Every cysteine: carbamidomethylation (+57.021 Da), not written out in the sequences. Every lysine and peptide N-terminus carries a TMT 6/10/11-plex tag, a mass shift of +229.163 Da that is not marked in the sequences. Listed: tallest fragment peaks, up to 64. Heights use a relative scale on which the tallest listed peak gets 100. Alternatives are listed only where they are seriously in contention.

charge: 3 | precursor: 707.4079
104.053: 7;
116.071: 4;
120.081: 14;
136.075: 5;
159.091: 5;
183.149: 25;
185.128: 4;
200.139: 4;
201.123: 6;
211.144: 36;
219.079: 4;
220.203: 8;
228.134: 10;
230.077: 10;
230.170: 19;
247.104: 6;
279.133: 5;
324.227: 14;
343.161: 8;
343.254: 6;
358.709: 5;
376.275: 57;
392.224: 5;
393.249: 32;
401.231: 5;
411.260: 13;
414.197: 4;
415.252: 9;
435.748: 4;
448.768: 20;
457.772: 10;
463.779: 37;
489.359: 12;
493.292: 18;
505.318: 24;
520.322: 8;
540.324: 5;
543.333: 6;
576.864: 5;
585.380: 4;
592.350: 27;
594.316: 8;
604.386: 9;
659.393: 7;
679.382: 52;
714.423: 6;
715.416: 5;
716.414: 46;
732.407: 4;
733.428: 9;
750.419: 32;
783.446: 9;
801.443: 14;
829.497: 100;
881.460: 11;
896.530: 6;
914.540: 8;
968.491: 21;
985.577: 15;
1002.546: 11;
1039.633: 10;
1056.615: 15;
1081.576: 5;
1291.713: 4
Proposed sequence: IASSAGIPLLSMASSEK
Estimated probability: 99%
Mods: only the fixed ones
Chemical formula: C87[13C]8H164N20[15N]2O29S
Theoretical neutral mass: 2119.1964 Da
Cleavages seen: 12 of 16
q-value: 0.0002
Measured neutral mass: 2119.202 Da
Order taken from the database: A2-A5, P8-L9
Peak identities: {"104.05": "imm. M", "183.15": "int. IP-28", "201.12": "int. LS", "211.14": "int. IP", "219.08": "int. SM", "230.17": "intact tag", "324.23": "int. IPL", "343.25": "b1", "376.28": "y1", "411.26": "int. PLLS", "505.32": "y2", "592.35": "y3", "659.39": "b5", "679.38": "y4", "716.41": "b6", "732.41": "y5-18", "750.42": "y5", "801.44": "y14-18(2+)", "829.50": "b7", "881.46": "y6", "968.49": "y7", "1039.63": "b9", "1081.58": "y8", "1291.71": "y10"}

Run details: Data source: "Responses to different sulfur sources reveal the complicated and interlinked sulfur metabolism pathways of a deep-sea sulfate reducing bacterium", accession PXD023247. Species: Oceanidesulfovibrio marinus. Digestion protease: trypsin. Instrument used: Q Exactive Plus. Fragmentation used: HCD.